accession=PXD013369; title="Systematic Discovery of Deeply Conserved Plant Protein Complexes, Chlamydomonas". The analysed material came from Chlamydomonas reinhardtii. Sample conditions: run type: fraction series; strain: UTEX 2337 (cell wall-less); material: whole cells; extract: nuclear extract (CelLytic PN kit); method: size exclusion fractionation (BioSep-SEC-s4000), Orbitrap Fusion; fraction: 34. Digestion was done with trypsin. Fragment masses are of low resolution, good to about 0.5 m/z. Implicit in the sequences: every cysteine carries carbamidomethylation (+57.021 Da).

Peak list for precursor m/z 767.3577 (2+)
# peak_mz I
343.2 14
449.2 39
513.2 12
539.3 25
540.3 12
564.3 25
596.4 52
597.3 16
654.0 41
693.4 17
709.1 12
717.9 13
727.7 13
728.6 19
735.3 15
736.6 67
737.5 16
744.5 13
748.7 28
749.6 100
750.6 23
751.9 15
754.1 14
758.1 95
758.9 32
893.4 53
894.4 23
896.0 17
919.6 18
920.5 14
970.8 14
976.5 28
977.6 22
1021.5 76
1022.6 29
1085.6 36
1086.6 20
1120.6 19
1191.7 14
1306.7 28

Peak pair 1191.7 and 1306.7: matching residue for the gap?
Measured gap 115.0 versus residue mass 115.0: a match to aspartate (D).

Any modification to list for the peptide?
No reportable modification.

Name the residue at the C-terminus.
Lysine, i.e. K.

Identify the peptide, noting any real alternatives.
VQDAVKEAEDACAK
Certainty: 0.99
Next best: none close

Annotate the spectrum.
m/z 758.1: precursor-H2O²⁺
m/z 1021.5: y9
m/z 893.4: y8
m/z 596.4: y11²⁺
m/z 654.0: y12²⁺
m/z 449.2: y4
m/z 1085.6: b10
m/z 1022.6: y9 13C
m/z 1306.7: y12
m/z 564.3: y5
m/z 894.4: y8 13C
m/z 1086.6: b10 13C
m/z 1120.6: y10
m/z 693.4: y6
m/z 343.2: b3
m/z 1191.7: y11
m/z 717.9: y13²⁺
m/z 513.2: b5

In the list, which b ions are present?
b3, b5 and b10.